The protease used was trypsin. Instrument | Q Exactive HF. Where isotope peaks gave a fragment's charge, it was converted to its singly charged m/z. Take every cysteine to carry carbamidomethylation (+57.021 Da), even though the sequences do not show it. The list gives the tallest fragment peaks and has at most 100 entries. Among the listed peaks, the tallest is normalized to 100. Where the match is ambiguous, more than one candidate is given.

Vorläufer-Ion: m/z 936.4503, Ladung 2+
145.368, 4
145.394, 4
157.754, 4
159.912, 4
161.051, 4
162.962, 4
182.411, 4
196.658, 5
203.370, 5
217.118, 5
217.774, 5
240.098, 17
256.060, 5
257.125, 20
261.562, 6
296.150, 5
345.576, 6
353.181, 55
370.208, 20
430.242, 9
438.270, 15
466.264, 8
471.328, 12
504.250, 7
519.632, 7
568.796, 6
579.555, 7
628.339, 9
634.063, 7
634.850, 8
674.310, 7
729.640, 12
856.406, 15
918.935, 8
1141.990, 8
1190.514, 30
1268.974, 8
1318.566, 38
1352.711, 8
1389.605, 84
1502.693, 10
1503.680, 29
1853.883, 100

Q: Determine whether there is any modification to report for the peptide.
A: None.

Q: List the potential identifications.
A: QQLIAQMQQEDEGRPT
Reliability: 99%

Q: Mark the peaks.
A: 217.118 y2, 240.098 b2-NH3, 257.125 b2, 353.181 b3-NH3, 370.208 b3, 430.242 y4, 466.264 b4-NH3, 674.310 y6, 1190.514 y10, 1318.566 y11, 1389.605 y12, 1502.693 y13

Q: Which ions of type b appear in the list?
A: b2 and b3.